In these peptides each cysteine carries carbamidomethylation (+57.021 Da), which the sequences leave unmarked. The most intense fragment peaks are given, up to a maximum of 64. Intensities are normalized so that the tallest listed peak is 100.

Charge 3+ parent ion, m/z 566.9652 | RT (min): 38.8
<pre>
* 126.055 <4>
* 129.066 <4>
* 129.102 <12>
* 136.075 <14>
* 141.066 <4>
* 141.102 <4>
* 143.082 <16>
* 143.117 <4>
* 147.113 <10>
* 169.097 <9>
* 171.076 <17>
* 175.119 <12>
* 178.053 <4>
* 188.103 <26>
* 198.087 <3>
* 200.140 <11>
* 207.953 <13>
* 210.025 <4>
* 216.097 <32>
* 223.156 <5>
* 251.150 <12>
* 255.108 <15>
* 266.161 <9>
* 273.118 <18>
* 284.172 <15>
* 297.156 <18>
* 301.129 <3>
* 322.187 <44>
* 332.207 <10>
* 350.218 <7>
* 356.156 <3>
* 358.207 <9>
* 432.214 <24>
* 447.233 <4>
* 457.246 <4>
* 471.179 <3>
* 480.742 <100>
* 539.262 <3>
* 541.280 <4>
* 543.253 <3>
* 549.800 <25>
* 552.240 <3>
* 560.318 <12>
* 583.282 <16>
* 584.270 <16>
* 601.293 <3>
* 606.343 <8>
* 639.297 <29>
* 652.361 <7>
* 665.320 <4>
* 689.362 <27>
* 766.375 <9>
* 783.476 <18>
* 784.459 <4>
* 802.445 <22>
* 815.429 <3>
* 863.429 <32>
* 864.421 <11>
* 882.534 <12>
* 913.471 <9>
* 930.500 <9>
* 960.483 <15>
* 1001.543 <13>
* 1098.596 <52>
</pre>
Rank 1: NTGTNLPAQIELYHK
How sure: 99%
Runners-up: n/a
Mods: none | Elemental formula: C75H119N21O24 | Mass error: +0.1 ppm | Intensity explained: 48% | Bonds covered: 12 of 14 | Source protein: Fumarate hydratase class I (RAM_13045, A0A9R0U7W5) | Neutral mass: 1697.874 Da | Residues the ladder does not order: N1-T2, T4-N5
Marked peaks: y1-18 = 129.102; immonium Y = 136.075; internal PA-28 = 141.102; y1 = 147.113; internal PA = 169.097; a2 = 188.103; b2-18 = 198.087; b2 = 216.097; b3-18 = 255.108; y2-18 = 266.161; b3 = 273.118; y2 = 284.172; internal PAQ = 297.156; internal YH = 301.129; b4-18 = 356.156; y3 = 447.233; y7-17^2+ = 457.246; b5-17 = 471.179; internal ELYH = 543.253; y9^2+ = 549.800; y4 = 560.318; b6-18 = 583.282; b6-17 = 584.270; b6 = 601.293; y10^2+ = 606.343; y5 = 689.362; y6 = 802.445; y7-17 = 913.471; y7 = 930.500; y8 = 1001.543; y9 = 1098.596

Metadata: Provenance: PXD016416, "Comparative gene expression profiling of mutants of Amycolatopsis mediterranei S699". Species: Amycolatopsis mediterranei S699. For digestion, trypsin was used. Acquired on Q Exactive.